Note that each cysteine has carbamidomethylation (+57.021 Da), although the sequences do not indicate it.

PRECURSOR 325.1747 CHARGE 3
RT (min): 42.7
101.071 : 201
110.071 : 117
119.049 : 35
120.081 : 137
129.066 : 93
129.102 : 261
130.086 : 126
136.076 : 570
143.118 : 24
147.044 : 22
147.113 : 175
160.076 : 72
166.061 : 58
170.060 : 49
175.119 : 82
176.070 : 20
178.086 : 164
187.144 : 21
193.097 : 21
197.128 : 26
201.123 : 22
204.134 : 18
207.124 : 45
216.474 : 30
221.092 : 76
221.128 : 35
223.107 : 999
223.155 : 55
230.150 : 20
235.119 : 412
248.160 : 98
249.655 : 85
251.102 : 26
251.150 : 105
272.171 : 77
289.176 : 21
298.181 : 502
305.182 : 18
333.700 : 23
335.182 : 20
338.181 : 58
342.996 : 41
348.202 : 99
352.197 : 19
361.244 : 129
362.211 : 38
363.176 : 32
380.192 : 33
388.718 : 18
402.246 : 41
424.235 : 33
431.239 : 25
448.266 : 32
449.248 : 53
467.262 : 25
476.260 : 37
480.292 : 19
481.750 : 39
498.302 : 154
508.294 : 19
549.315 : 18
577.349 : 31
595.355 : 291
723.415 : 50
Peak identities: 101.071 int. GA-CO, 110.071 Imm-H, 129.066 int. GA, 129.102 y1-H2O, 130.086 y1-NH3, 136.076 Imm-Y, 147.113 y1, 193.097 int. YG-CO, 207.124 int. PH-CO, 221.092 int. YG, 223.107 a2, 223.155 int. HI-CO, 230.150 y2-H2O, 235.119 int. PH, 248.160 y2, 249.655 y4(2+), 251.102 b2, 251.150 int. HI, 289.176 y5-H2O(2+), 298.181 y5(2+), 333.700 y6(2+), 348.202 int. PHI, 352.197 int. HIT, 361.244 y3, 362.211 y7(2+), 363.176 int. GAPH, 449.248 int. PHIT, 480.292 y4-H2O, 498.302 y4, 577.349 y5-H2O, 595.355 y5, 723.415 y7
Interpretation: SYGAPHITK
How sure: 0.99
PTMs: none
Elemental formula: C44H68N12O13
Monoisotopic mass: 972.5029 Da
Backbone bonds with an ion: 7 of 8
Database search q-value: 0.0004
Measured neutral mass: 972.502 Da
Residues the ladder does not order: S1-Y2

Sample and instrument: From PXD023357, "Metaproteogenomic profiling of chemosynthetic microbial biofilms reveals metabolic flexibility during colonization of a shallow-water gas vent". Sample details: organism: microbial mat metagenome (Epsilon- and Gammaproteobacteria); material: filamentous microbial biofilm; setting: shallow-water marine gas vent, about 3 m depth; extract: total protein, Laemmli buffer and urea, in-gel trypsin digest; method: label-free nanoLC-MS/MS, C18, Q Exactive HF, data-dependent acquisition. Proteins were subjected to digestion with trypsin.